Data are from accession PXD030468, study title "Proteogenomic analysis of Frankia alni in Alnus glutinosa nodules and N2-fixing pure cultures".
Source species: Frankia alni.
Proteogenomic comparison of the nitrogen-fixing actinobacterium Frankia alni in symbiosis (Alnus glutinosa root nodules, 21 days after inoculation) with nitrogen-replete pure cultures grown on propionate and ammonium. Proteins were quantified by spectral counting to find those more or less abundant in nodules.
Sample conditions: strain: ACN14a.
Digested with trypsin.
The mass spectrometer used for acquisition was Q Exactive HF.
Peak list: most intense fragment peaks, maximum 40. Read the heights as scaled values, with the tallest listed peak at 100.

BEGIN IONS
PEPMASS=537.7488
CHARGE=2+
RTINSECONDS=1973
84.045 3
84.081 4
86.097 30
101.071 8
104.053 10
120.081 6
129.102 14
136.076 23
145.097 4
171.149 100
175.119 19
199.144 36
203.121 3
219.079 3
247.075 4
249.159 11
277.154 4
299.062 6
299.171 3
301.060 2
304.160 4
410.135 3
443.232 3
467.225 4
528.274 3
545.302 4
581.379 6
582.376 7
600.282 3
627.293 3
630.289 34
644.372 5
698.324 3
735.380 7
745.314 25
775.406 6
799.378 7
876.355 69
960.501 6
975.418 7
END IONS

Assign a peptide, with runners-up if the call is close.
VVMDYYER
Confidence: very strong, 99%

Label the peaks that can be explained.
| m/z | ion |
|---|---|
| 171.15 | a2 |
| 876.36 | y6 |
| 199.14 | b2 |
| 630.29 | y4 |
| 745.31 | y5 |
| 136.08 | immonium Y |
| 175.12 | y1 |
| 104.05 | immonium M |
| 975.42 | y7 |
| 247.08 | internal MD |
| 467.23 | y3 |
| 304.16 | y2 |
| 84.05 | immonium E-H2O |
| 410.14 | internal MDY |
| 219.08 | internal MD-CO |

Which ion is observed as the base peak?
m/z 171.149 is a2: the first 2 residues (VV), charge 1+, minus CO.

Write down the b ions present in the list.
b2.